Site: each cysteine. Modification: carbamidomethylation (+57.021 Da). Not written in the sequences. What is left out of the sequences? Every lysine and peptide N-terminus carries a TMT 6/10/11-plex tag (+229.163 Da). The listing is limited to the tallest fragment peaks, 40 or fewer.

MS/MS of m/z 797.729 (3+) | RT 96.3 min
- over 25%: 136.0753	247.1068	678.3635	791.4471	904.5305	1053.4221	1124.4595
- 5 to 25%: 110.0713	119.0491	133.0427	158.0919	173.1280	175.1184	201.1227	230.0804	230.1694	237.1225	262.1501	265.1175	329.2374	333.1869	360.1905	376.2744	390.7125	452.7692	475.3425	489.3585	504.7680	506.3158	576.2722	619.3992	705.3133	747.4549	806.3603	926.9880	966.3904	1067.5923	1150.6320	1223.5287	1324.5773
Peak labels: 136.0753: Imm-Y, 678.3635: b4, 791.4471: b5, 904.5305: b6, 1124.4595: y10, 1053.4221: y9, 247.1068: int YT-H2O, 230.1694: whole tag, 175.1184: y1, 333.1869: y3, 806.3603: y7, 576.2722: y5, 173.1280: int TV-CO, 329.2374: b1, 966.3904: y8, 1150.6320: b8-H2O, 262.1501: y2, 705.3133: y6, 201.1227: int TV, 265.1175: int YT, 1067.5923: b7, 158.0919: y1-NH3, 237.1225: int YT-CO, 1223.5287: y11, 133.0427: Imm-C(cam), 1324.5773: y12
Proposed sequence: VFSDIIYTVASCTENEASR - almost certain
Modified residues: only the fixed ones | Explained intensity: 84% | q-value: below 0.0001 | Taxon: Mus musculus | Measured neutral mass: 2390.165 Da | Order not shown by the fragments: F2-D4, N15-E16

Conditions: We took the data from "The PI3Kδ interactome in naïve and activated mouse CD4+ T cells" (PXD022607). The biological material was derived from Mus musculus. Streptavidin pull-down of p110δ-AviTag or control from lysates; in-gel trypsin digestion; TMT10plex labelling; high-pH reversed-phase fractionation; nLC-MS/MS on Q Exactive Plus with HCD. Recorded for this sample: material: CD4+ T cell blasts; extract: streptavidin affinity purification; mixed: p110δ-AviTag vs control pull-down, unstimulated vs TCR-stimulated. The peptides result from digestion with trypsin. Data were collected with HCD fragmentation on Q Exactive Plus.